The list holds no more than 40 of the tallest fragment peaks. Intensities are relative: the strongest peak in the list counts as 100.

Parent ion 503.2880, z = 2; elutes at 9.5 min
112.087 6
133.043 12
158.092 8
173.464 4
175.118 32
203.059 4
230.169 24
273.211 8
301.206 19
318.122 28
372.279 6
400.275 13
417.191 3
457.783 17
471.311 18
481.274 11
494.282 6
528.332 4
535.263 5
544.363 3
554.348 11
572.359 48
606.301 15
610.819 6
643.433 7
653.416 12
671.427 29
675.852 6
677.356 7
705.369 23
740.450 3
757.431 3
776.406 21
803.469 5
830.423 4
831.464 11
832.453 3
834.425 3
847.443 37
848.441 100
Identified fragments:
175.118  y1
535.263  y4
606.301  y5
705.369  y6
301.206  b1
400.275  b2
471.311  b3
572.359  b4
671.427  b5
831.464  b6
158.092  y1-NH3
318.122  y2-NH3
417.191  y3-NH3
554.348  b4-H2O
653.416  b5-H2O
273.211  a1
372.279  a2
544.363  a4
643.433  a5
494.282  precursor-H2O++
112.087  immonium R-NH3
133.043  immonium C(cam)
230.169  tag ion
Best candidate: [TMT6plex]-AVATVC[Carbamidomethyl]R
Conf.: 99%
PTMs: a TMT 6/10/11-plex tag on the N-terminus and carbamidomethylation on C6 | Chemical formula: C39[13C]4H77N12[15N]O12S | Calculated monoisotopic mass: 1004.5640 Da | Error: -2.5 ppm | Share of listed intensity explained: 59% | Backbone bonds with an ion: 6 of 6 | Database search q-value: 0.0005 | Organism: Chaetomium thermophilum | Observed mass: 1004.561 Da

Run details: The sample is from Thermochaetoides thermophila. Recorded for this sample: strain: CGMCC 3.17990; material: mycelium; medium: CCM medium; time: 3 days growth; temperature: 30, 50 and 55 °C mixed in one TMT set; fraction: 16. Proteins were proteolysed with trypsin. Spectra from Q Exactive Plus, fragmentation method HCD.